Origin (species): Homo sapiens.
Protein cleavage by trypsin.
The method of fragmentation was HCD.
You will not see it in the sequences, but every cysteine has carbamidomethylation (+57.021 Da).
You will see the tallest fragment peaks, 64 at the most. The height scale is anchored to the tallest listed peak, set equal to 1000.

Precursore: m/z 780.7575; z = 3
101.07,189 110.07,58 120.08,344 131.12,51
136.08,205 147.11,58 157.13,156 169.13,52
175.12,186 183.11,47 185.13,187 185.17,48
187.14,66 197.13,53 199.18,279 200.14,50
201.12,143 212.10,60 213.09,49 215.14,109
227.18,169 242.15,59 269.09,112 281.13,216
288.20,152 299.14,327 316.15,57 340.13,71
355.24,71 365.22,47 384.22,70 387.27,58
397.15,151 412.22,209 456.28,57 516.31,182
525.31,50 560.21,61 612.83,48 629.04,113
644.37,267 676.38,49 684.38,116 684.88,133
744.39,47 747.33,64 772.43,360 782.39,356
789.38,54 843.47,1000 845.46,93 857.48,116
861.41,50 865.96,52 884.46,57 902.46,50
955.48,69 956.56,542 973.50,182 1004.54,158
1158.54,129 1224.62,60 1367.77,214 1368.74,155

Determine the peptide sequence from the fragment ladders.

Given a precursor m/z of 780.7575 and a charge of 3+, the neutral mass equals 2339.251 Da.

y series, read from the C-terminus, starting from water plus a proton (19.018):
y1 175.12: +156.10 = R
y2 288.20: +113.08 = L/I
y3 387.27: +99.07 = V
y4 516.31: +129.04 = E
y5 644.37: +128.06 = Q
y6 772.43: +128.06 = Q
y7 843.47: +71.04 = A
y8 956.56: +113.09 = L/I
y(n) 1367.77: +411.21 = an unresolved gap
End of the y ladder to MH+: 972.49 = an unresolved gap

b series, N-terminal end first, starting from the mass of a proton (1.007):
b2 227.18: +226.17 = perhaps L/I + L/I
b3 355.24: +128.06 = Q
b4 456.28: +101.04 = T
b(n) 789.38: +333.10 = a gap that could be M(+15.99) + W
b(n) 902.46: +113.08 = L/I
b(n) 973.50: +71.04 = A

These steps get as far as (226.17 Da)QT(333.10 Da)LA(411.21 Da)LAQQEVLR, leaving the gaps open. I and L are not distinguished.

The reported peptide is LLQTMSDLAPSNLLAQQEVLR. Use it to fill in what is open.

LL weighs 226.168, for the gap of 226.17.
MSD weighs 333.099, for the gap of 333.10.
PSNL weighs 411.212, for the gap of 411.21.
Calculated mass 2339.252 Da; observed 2339.251 Da.

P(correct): 99%
Identified fragments: 175.12 = y1; 288.20 = y2; 387.27 = y3; 516.31 = y4; 644.37 = y5; 772.43 = y6; 843.47 = y7; 956.56 = y8; 1367.77 = y12; 684.38 = y12++; 227.18 = b2; 355.24 = b3; 456.28 = b4; 789.38 = b7; 902.46 = b8; 973.50 = b9; 884.46 = b8-H2O; 955.48 = b9-H2O; 199.18 = a2; 157.13 = internal LA-CO; 185.13 = internal LA; 242.15 = internal LQ; 281.13 = internal PSN-H2O; 299.14 = internal PSN; 316.15 = internal SDL; 412.22 = internal PSNL; 525.31 = internal PSNLL; 101.07 = Imm-Q; 684.88 = y12++ isotope